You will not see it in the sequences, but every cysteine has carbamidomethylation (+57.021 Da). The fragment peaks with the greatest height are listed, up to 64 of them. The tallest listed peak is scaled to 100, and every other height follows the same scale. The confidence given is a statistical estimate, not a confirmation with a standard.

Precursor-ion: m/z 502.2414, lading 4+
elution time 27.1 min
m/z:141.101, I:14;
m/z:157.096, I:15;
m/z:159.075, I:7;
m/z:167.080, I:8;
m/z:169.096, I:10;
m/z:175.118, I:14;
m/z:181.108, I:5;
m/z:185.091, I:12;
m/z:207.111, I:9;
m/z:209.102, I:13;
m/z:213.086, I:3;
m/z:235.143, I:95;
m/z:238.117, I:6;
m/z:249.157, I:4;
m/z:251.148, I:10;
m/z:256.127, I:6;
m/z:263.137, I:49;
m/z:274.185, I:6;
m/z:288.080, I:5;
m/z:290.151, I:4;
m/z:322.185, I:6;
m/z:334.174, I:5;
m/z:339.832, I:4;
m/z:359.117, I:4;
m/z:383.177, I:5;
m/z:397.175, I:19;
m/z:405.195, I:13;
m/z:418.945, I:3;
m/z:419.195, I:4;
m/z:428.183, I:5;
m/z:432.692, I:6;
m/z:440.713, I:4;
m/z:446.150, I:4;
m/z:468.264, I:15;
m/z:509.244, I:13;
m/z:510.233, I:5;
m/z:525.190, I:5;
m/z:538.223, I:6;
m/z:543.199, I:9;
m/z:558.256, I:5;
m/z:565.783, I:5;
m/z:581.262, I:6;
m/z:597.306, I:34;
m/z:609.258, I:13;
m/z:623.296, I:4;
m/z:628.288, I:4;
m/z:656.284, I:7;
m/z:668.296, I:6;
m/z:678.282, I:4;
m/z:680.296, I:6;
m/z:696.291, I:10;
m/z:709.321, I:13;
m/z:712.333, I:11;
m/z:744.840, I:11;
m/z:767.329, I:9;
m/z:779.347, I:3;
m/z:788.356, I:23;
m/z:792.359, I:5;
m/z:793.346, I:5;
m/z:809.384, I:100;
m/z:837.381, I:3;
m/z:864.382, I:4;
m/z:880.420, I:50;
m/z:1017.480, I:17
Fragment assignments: 175.118 y1 +R | 274.185 y2 +V | 468.264 y4 +GH | 597.306 y5 +E | 712.333 y6 +D | 238.117 y6^3 | 809.384 y7 +P | 405.195 y7^2 | 880.420 y8 +A | 440.713 y8^2 | 1017.480 y9 +H | 509.244 y9^2 | 339.832 y9^3 | 565.783 y10^2 +L | 623.296 y11^2 +D | 709.321 y13^2 +GD | 744.840 y14^2 +A | 788.356 y15^2 +S | 558.256 y16^3 +P | 418.945 y16^4 | 263.137 b2 +VY | 334.174 b3 +A | 290.151 y5-18^2 | 792.359 y7-17 | 779.347 y15-18^2 | 235.143 a2 | 141.101 int AP-28 | 157.096 int PS-28 | 159.075 int SA | 167.080 int PS-18 | 169.096 int AP | 181.108 int HA-28 | 185.091 int PS | 209.102 int HA | 213.086 int PD | 251.148 int LH | 256.127 int APS | 288.080 int GDD | 322.185 int LHA | 359.117 int AGDD | 543.199 int PSAGDD | 419.195 y16^4 iso1
Leading candidate: VYAPSAGDDLHAPDEGHVR - 0.99
PTMs: none | Formula: C86H128N26O30 | Protein match: Calcineurin-like phosphoesterase domain-containing protein (PHATRDRAFT_48680, B7G833) | Position in protein: 373-391 | Species: Phaeodactylum tricornutum | Order not shown by the fragments: V1-Y2, G7-D8, G16-H17

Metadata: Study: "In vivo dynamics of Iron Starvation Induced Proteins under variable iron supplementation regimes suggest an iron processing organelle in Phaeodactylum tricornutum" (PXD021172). Species of origin: Phaeodactylum tricornutum. Recorded for this sample: material: cells. The peptides result from digestion with trypsin. Instrument for these spectra: Q Exactive Plus.